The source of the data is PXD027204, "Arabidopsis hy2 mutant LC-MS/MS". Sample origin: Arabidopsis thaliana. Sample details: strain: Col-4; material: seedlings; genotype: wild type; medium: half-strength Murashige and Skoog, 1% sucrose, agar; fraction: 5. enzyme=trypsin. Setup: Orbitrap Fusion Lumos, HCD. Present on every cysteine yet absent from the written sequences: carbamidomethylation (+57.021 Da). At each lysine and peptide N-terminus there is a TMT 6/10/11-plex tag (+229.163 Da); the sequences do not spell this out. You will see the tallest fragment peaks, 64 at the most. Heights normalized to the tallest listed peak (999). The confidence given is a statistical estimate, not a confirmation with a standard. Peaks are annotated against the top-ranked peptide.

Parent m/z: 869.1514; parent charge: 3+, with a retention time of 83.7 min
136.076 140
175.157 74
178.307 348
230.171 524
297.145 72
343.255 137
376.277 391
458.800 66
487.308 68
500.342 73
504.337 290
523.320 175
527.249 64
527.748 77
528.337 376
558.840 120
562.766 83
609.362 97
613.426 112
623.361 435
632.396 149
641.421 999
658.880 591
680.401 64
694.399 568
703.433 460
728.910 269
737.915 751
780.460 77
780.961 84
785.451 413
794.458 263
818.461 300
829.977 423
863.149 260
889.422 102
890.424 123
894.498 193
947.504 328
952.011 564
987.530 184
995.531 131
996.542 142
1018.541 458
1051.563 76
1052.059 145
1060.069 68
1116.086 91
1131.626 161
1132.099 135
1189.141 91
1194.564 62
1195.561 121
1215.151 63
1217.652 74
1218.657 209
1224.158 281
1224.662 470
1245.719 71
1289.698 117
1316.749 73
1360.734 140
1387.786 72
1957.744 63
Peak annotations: 230.171 = whole tag, 343.255 = b(1), 376.277 = y(1), 458.800 = b(4)^2, 487.308 = y(2)-NH3, 504.337 = y(2), 523.320 = b(5)^2, 558.840 = b(6)^2, 623.361 = b(7)^2, 632.396 = y(3), 658.880 = b(8)^2, 694.399 = b(9)^2, 703.433 = y(4), 728.910 = b(10)-H2O^2, 737.915 = b(10)^2, 785.451 = b(11)-H2O^2, 794.458 = b(11)^2, 818.461 = y(5), 829.977 = b(12)^2, 863.149 = p-H2O^3, 894.498 = b(13)^2, 947.504 = y(6), 952.011 = b(14)^2, 987.530 = b(15)^2, 1018.541 = y(7), 1051.563 = b(16)^2, 1052.059 = b(16)^2 iso1, 1131.626 = y(8), 1132.099 = y(17)^2, 1218.657 = y(9), 1245.719 = b(7), 1289.698 = y(10), 1316.749 = b(8), 1360.734 = y(11), 1387.786 = b(9)
ID: LSEKEAEAASLAEDAQQK
Estimated confidence: near certain, 99%
Close rivals: n/a
Precursor mass error: +4.2 ppm; Bond coverage: 15 of 17; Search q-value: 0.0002; Order not shown by the fragments: S2-K4